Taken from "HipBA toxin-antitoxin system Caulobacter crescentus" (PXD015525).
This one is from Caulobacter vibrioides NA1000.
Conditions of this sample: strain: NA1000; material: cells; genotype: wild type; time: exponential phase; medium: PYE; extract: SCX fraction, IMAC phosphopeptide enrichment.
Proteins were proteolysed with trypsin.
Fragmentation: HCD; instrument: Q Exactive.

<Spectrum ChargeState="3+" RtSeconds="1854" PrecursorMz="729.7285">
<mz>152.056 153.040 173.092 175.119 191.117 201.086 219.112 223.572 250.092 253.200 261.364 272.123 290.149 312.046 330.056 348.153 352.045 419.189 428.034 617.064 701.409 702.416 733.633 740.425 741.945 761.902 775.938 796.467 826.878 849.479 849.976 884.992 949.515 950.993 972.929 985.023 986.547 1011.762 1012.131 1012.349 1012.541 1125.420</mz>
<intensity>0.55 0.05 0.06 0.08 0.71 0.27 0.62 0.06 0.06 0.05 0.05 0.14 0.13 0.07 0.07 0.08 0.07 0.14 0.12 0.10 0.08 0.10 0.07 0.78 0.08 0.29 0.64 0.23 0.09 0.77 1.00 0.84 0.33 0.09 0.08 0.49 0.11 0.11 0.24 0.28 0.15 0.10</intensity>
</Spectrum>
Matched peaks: 175.119: y1 +R, 701.409: y6, 740.425: y13++, 775.938: y14++ +A, 849.479: y15++ +F, 884.992: y16++ +A, 949.515: y17++ +E, 985.023: y18++ +A, 219.112: b2 +AF, 290.149: b3 +A, 419.189: b4 +E, 191.117: a2, 173.092: internal AE-CO, 201.086: internal AE, 272.123: internal AEA, 348.153: internal FAE, 849.976: y15++ M+1
Candidate: AFAEAFAPSLLRPDAVAVWR
Confidence: 0.90
Elemental formula: C103H155N27O26 | Backbone bonds with an ion: 8 of 19 | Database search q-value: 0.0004 | Source protein: Protein CicA (cicA, B8GX15) | Organism: Caulobacter vibrioides | Order not fixed by the main ion series: A1-F2, P8-D14, A15-W19